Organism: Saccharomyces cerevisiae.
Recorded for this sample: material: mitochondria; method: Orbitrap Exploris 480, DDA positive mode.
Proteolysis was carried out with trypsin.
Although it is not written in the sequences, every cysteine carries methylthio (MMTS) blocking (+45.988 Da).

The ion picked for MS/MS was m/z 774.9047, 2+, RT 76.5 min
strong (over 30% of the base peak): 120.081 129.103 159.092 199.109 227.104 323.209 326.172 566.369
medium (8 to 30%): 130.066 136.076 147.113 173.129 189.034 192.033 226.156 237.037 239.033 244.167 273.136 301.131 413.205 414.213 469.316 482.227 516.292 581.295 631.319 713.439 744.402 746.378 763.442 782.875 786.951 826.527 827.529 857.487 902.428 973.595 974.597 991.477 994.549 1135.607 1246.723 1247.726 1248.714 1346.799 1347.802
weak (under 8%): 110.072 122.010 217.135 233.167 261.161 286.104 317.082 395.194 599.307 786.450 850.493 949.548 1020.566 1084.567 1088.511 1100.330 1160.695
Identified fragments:
y1 +K 147.113
y7 763.442
y9 +SV 949.548
y11 +GE 1135.607
b2 +NW 301.131
b3 +I 414.213
y1-H2O 129.103
a2 273.136
immonium F 120.081
immonium W 159.092
Rank 1: NWIGESVGAELVFK
Confidence: 0.90
Mods: none
Molecular formula: C72H109N17O21
Intensity explained: 25%
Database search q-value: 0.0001
Protein's organism: Saccharomyces cerevisiae
Residues whose order the peaks leave open: N1-W2, G4-E5, S6-V7, G8-F13